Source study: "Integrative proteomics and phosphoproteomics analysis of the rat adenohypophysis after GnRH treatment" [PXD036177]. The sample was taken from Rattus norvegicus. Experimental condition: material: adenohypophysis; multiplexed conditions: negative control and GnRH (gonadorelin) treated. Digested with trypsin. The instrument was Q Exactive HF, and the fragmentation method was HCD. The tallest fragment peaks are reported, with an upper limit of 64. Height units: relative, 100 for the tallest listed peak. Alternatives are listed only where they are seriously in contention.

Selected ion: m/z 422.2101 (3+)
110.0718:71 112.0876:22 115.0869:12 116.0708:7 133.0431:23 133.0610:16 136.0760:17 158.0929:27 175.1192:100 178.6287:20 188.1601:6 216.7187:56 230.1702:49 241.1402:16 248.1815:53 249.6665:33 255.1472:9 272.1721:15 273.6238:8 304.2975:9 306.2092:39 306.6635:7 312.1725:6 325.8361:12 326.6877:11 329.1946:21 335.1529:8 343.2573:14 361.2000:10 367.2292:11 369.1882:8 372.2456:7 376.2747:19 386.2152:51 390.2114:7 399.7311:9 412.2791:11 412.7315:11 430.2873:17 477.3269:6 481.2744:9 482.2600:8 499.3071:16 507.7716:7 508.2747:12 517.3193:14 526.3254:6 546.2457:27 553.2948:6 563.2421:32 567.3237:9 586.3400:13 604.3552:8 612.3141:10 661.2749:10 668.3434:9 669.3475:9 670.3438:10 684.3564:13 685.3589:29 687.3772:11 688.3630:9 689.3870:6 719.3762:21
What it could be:
#1 [TMT6plex]-LSSSDC[Carbamidomethyl]GGPR	99%
Modified residues: a TMT 6/10/11-plex tag on the N-terminus and carbamidomethylation on C6 | Formula: C47[13C]4H86N15[15N]O19S | Theoretical neutral mass: 1263.6080 Da | Precursor error: +0.3 ppm | Matched intensity: 42% | Residues the ladder does not order: none
Ion assignments:
110.0718 71 ?
112.0876 22 immonium R-NH3
115.0869 12 ?
116.0708 7 ?
133.0431 23 immonium C(cam)
133.0610 16 ?
136.0760 17 ?
158.0929 27 y1-NH3
175.1192 100 y1
178.6287 20 ?
188.1601 6 ?
216.7187 56 ?
230.1702 49 cleaved tag
241.1402 16 ?
248.1815 53 ?
249.6665 33 ?
255.1472 9 y2-NH3
272.1721 15 y2
273.6238 8 y5++
304.2975 9 ?
306.2092 39 ?
306.6635 7 ?
312.1725 6 ?
325.8361 12 ?
326.6877 11 ?
329.1946 21 y3
335.1529 8 ?
343.2573 14 b1
361.2000 10 ?
367.2292 11 ?
369.1882 8 y4-NH3
372.2456 7 ?
376.2747 19 ?
386.2152 51 y4
390.2114 7 ?
399.7311 9 ?
412.2791 11 b2-H2O
412.7315 11 ?
430.2873 17 b2
477.3269 6 ?
481.2744 9 ?
482.2600 8 ?
499.3071 16 b3-H2O
507.7716 7 ?
508.2747 12 ?
517.3193 14 b3
526.3254 6 ?
546.2457 27 y5
553.2948 6 ?
563.2421 32 ?
567.3237 9 ?
586.3400 13 b4-H2O
604.3552 8 b4
612.3141 10 ?
661.2749 10 y6
668.3434 9 ?
669.3475 9 ?
670.3438 10 ?
684.3564 13 ?
685.3589 29 ?
687.3772 11 ?
688.3630 9 ?
689.3870 6 ?
719.3762 21 b5